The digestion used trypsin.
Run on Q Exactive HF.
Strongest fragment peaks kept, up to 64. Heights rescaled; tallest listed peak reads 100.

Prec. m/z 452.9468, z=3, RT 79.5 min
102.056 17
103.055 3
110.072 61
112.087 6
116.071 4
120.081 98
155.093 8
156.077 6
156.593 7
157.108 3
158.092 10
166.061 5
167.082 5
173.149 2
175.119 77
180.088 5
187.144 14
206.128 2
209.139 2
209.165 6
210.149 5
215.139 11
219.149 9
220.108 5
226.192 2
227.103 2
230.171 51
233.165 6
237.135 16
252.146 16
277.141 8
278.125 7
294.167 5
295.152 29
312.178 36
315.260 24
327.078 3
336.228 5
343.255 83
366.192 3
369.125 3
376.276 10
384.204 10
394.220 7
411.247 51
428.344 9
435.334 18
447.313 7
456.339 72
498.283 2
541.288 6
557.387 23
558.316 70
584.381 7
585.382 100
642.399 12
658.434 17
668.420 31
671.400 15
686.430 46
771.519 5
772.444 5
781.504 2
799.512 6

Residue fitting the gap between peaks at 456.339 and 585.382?
Between the peaks lies a gap of 129.043, matching glutamate (E), for which the residue mass is 129.043.

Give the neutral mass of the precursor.
M = (m/z − 1.00728) × 3 = 1355.819 Da.

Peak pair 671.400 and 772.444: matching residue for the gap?
The difference is 101.044, which corresponds to threonine (T), residue mass 101.048.

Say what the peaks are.
y1 +R (175.12); y2 +H (312.18); y2++ (156.59); y3 +V (411.25); y3++ (206.13); y4 +F (558.32); y5 +L (671.40); y6 +T (772.44); b1 +[TMT6plex]-L (343.26); b2 +L (456.34); b3 +E (585.38); b4 +T (686.43); b5 +L (799.51); y1-H2O (157.11); y1-NH3 (158.09); y2-H2O (294.17); y2-NH3 (295.15); y3-NH3 (394.22); y4-NH3 (541.29); b4-H2O (668.42); b5-H2O (781.50); a1 (315.26); a2 (428.34); a3 (557.39); a4 (658.43); a5 (771.52); int(TL-CO) (187.14); int(VH-CO) (209.14); int(TL) (215.14); int(VH) (237.14); int(FVH) (384.20); immonium E (102.06); immonium H (110.07); immonium R-NH3 (112.09); immonium F (120.08); tag ion (230.17)

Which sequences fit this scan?
[TMT6plex]-LLETLFVHR (99%)

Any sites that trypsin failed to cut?
Missed sites: 0.

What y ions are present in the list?
y1, y2, y3, y4, y5 and y6.

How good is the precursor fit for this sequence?
m/z calculated: 452.9449. Resulting error: +4.2 ppm.

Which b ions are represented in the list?
b1, b2, b3, b4 and b5.